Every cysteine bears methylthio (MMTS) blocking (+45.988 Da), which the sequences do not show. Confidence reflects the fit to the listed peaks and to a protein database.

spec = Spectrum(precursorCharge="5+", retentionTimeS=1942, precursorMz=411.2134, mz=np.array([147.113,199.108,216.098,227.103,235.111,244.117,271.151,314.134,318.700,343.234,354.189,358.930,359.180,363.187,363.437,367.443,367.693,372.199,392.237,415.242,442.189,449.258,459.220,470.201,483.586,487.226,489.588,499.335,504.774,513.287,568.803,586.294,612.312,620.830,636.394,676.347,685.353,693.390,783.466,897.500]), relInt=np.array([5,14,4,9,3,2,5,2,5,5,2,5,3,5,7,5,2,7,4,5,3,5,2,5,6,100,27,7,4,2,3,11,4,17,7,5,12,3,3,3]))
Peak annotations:
  147.113 y1
  199.108 internal-PE-CO
  216.098 internal-NT
  227.103 internal-PE
  235.111 b4-H2O²⁺
  244.117 b4²⁺
  271.151 b2
  314.134 internal-PES
  318.700 y5²⁺
  343.234 y3
  354.189 b3-H2O
  372.199 b3
  392.237 y6²⁺
  449.258 y7²⁺
  470.201 b4-NH3
  487.226 b4
  489.588 y12³⁺
  499.335 y4
  504.774 y8-NH3²⁺
  513.287 y8²⁺
  568.803 y9-NH3²⁺
  586.294 b5
  612.312 y10-NH3²⁺
  620.830 y10²⁺
  636.394 y5
  676.347 y11-H2O²⁺
  685.353 y11²⁺
  783.466 y6
  897.500 y7
Rank 1: RNTDVPESQQNFHRPVK
Probability correct: 0.99
Other contenders: none
Modifications: none | Chemical formula: C87H138N30O28 | Monoisotopic mass: 2051.0297 Da | Cleavages seen: 13 of 16 | Source protein: PHD finger protein 3 (PHF3, Q92576) | Organism: Homo sapiens | Precursor neutral mass: 2051.031 Da | Residues whose order the peaks leave open: R1-N2, S8-Q9, P15-V16

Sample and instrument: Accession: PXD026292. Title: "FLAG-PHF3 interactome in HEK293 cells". The origin of the sample is Homo sapiens. Sample details: strain: HEK293T; material: cells (anti-FLAG immunoprecipitate); time: 48 h after transfection. The proteins were cleaved with trypsin. Spectra were acquired by HCD fragmentation; the instrument was Q Exactive.